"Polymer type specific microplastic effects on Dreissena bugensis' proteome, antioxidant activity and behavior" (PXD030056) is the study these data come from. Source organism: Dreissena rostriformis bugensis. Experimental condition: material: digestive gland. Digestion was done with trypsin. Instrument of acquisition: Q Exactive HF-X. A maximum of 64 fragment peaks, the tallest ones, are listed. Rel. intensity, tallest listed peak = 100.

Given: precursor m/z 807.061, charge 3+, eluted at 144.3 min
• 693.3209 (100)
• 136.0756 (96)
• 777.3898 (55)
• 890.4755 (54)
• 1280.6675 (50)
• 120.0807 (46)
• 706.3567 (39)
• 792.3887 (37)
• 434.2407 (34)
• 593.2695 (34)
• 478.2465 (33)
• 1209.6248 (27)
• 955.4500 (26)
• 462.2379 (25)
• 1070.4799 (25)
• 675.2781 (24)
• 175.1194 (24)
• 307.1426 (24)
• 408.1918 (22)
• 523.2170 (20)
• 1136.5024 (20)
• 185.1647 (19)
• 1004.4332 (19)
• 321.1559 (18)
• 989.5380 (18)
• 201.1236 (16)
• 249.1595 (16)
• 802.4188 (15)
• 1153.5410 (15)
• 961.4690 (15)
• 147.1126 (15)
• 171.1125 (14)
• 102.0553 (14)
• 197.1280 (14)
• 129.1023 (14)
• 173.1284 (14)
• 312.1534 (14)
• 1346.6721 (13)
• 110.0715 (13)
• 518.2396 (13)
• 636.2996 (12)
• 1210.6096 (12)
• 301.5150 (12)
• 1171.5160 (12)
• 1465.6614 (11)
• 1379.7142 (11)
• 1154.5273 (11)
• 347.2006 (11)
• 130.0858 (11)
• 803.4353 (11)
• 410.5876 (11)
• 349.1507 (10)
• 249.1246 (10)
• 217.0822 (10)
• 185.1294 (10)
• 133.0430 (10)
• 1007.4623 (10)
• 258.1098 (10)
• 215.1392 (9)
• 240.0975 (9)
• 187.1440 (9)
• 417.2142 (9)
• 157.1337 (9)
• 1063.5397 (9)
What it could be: {"ISEQEAMNHVAGYVLALDMTAR": "almost certain"}
Molecular formula: C103H167N29O34S2; Calculated mass: 2418.1672 Da; Explained intensity: 40%; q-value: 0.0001; Protein match: Oxaloacetate tautomerase FAHD1, mitochondrial (DPMN_168173, A0A9D4IWZ7); Position in protein: 80-101; Observed mass: 2418.161 Da; Residues the ladder does not order: E3-H9, G12-Y13, T20-A21
Ions assigned: 136.0756 = imm. Y | 777.3898 = y7 | 890.4755 = y8 | 1280.6675 = y12 | 706.3567 = y6 | 593.2695 = y5 | 478.2465 = y4 | 1209.6248 = y11 | 175.1194 = y1 | 989.5380 = y9 | 201.1236 = b2 | 1153.5410 = y21^2 | 102.0553 = imm. E | 173.1284 = a2 | 312.1534 = b3-H2O | 110.0715 = imm. H | 1379.7142 = y13 | 347.2006 = y3